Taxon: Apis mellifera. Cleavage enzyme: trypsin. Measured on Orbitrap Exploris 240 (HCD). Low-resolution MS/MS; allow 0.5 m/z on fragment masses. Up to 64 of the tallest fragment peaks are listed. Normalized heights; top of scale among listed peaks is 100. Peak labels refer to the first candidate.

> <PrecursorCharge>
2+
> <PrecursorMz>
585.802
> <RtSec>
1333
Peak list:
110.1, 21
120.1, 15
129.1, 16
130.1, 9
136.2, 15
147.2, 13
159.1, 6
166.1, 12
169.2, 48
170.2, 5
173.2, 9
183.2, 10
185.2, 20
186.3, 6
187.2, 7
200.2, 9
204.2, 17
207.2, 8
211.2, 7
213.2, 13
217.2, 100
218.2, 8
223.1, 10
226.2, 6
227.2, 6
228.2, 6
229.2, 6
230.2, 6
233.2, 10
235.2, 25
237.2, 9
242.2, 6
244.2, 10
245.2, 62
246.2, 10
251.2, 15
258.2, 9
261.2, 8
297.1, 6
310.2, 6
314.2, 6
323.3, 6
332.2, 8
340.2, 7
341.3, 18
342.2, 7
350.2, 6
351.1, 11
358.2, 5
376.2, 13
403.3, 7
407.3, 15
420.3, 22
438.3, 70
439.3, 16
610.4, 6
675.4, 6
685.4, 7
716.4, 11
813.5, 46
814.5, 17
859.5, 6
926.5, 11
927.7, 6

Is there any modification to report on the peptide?
None.

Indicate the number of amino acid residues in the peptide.
10 residues.

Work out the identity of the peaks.
m/z 110.1: imm. H
m/z 129.1: y1-H2O
m/z 136.2: imm. Y
m/z 147.2: y1
m/z 187.2: y2-NH3
m/z 204.2: y2
m/z 217.2: a2
m/z 227.2: b2-H2O
m/z 228.2: b2-NH3
m/z 245.2: b2
m/z 323.3: y3-H2O
m/z 340.2: b3-H2O
m/z 341.3: y3
m/z 358.2: b3
m/z 407.3: y7(2+)
m/z 420.3: y4-H2O
m/z 438.3: y4
m/z 439.3: y4 13C
m/z 716.4: y6
m/z 813.5: y7
m/z 814.5: y7 13C
m/z 926.5: y8
m/z 927.7: y8 13C

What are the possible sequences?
{"IMLPYDPHGK": "firm"}

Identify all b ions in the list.
b2 and b3.

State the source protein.
40S ribosomal protein S3 (551330, A0A7M7TFN6), residues 190 to 199.